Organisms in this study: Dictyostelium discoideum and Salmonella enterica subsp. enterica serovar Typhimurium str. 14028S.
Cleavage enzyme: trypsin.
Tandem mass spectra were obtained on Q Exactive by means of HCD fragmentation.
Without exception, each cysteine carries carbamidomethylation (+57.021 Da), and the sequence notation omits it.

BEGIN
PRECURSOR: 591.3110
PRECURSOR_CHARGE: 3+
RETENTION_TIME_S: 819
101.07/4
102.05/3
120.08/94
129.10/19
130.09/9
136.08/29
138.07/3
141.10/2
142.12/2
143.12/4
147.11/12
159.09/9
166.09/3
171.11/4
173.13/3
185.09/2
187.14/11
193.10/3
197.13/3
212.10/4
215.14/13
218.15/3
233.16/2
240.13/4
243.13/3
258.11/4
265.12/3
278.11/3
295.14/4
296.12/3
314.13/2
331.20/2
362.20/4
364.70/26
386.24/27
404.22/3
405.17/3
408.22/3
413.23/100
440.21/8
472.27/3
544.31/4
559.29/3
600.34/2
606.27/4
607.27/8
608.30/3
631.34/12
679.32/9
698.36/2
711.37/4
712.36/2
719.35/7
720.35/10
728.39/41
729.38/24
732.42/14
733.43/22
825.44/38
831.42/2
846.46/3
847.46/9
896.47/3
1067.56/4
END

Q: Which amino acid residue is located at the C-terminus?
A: Lysine (K).

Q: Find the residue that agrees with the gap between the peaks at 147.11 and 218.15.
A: Difference 71.04, in line with alanine (A) (residue mass 71.04).

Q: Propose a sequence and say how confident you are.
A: ITSGLQEFAPPSSAPAAK
P(correct): 99%

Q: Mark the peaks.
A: 413.23: y9++; 120.08: immonium F; 728.39: y8+; 825.44: y9+; 386.24: y4+; 364.70: y8++; 129.10: y1-H2O+; 215.14: b2+; 147.11: y1+; 631.34: y7+; 187.14: a2+; 130.09: y1-NH3+; 440.21: internal PPSSA; 711.37: b7-H2O+; 101.07: immonium Q; 143.12: internal GL-CO; 240.13: internal APA; 171.11: internal GL; 258.11: internal QE; 544.31: y6+; 896.47: y10+; 197.13: b2-H2O+; 102.05: immonium E; 404.22: y9-H2O++; 472.27: b5+; 218.15: y2+; 405.17: internal QEF; 600.34: b6+; 185.09: internal PS